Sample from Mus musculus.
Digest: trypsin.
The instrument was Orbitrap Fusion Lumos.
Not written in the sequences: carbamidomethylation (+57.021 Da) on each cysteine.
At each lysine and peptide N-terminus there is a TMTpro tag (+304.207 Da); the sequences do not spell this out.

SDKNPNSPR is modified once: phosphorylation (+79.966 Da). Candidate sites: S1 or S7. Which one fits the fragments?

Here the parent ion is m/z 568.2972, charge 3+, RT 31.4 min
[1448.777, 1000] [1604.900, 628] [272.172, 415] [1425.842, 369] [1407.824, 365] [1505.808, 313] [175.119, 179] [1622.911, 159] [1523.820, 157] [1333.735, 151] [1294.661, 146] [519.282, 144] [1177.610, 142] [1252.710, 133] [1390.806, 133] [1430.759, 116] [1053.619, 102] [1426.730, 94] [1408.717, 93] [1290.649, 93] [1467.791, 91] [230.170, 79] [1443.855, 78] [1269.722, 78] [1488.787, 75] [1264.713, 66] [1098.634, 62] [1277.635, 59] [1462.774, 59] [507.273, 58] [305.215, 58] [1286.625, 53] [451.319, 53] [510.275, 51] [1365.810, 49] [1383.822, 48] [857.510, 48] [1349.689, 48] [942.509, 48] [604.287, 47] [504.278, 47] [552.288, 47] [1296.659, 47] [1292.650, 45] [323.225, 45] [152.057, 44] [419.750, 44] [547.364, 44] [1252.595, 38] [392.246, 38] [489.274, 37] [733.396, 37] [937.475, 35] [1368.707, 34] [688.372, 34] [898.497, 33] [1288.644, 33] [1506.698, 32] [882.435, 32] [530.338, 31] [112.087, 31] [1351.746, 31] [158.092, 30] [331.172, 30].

Fits S7, not S1: b2+ at 507.273, b4+ at 1053.619 and b6+ at 1264.713. S7 is the site: SDKNPNS(ph)PR.

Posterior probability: 99%
Interpreted peaks: y2+ = 272.172, y1+ = 175.119, b7-H3PO4+ = 1333.735, b4+ = 1053.619, b6+ = 1264.713, y7-H3PO4+ = 1098.634, b2+ = 507.273, cleaved tag = 305.215, y5-H3PO4+ = 552.288, b1+ = 392.246, R-NH3 immonium = 112.087, y1-NH3+ = 158.092